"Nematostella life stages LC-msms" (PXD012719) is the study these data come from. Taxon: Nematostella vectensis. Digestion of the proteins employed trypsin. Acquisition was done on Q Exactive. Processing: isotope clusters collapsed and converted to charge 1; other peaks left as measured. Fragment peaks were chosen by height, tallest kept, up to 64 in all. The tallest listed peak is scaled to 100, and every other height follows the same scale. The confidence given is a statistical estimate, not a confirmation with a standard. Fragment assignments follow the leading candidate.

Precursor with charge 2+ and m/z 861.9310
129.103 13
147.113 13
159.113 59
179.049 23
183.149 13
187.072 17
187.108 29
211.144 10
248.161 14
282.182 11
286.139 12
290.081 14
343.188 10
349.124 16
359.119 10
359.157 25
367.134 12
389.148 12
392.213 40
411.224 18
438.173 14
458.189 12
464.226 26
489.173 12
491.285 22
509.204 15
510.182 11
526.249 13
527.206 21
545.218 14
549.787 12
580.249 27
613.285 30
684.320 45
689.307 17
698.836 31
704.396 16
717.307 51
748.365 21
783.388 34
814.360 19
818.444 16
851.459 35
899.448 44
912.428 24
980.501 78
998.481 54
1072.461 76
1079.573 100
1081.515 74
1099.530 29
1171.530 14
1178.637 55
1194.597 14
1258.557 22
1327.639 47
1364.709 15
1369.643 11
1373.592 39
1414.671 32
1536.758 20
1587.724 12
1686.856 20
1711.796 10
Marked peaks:
147.113  y1
248.161  y2
392.213  y4
491.285  y5
704.396  y7
851.459  y8
980.501  y9
1079.573  y10
1178.637  y11
1364.709  y13
1536.758  y15
187.108  b2
359.157  b4
545.218  b6
129.103  y1-H2O
527.206  b6-H2O
159.113  a2
286.139  int. GEV
359.119  int. GDGE
Potential peptides:
  SVGDGEVVEFNVVSGTK (prob. 99%)
Modifications: none | Monoisotopic mass: 1721.8472 Da | Share of listed intensity explained: 35% | Source protein: CSD domain-containing protein (NEMVEDRAFT_v1g104083, A7S475) | Position in protein: 51-67 | Protein's organism: Nematostella vectensis | Observed mass: 1721.847 Da | Residues whose order the peaks leave open: S1-V2, G3-D4, G5-E6, N11-V12, S14-G15